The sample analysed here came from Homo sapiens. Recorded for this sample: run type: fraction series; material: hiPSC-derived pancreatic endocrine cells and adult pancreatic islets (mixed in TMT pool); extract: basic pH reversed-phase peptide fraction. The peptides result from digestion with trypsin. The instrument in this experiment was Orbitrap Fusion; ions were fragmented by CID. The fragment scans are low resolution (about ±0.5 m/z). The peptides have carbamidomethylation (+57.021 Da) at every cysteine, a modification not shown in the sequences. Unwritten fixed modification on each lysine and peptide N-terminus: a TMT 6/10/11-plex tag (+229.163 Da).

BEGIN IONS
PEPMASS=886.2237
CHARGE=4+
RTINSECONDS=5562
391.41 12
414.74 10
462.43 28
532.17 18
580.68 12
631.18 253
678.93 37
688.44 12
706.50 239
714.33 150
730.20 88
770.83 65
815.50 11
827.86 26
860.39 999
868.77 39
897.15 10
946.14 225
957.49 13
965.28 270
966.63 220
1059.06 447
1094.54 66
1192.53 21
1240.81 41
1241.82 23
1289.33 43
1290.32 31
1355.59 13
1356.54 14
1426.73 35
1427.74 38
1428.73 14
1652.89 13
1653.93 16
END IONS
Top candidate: YGGSVGSQPPPVAPEPGPVPSSPSQEPPTKR (prob. 90%)
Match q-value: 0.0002
From protein: UBX domain-containing protein 1 (UBXN1, Q04323)
Precursor neutral mass: 3540.866 Da
What each peak is: 532.17 = y2 | 730.20 = y4 | 770.83 = y12²⁺ | 868.77 = y14²⁺ | 631.18 = y16³⁺ | 1059.06 = y18²⁺ | 706.50 = y18³⁺ | 1192.53 = y21²⁺ | 1240.81 = y22²⁺ | 1289.33 = y23²⁺ | 965.28 = b8 | 1426.73 = b13 | 714.33 = b13²⁺ | 1427.74 = b13 13C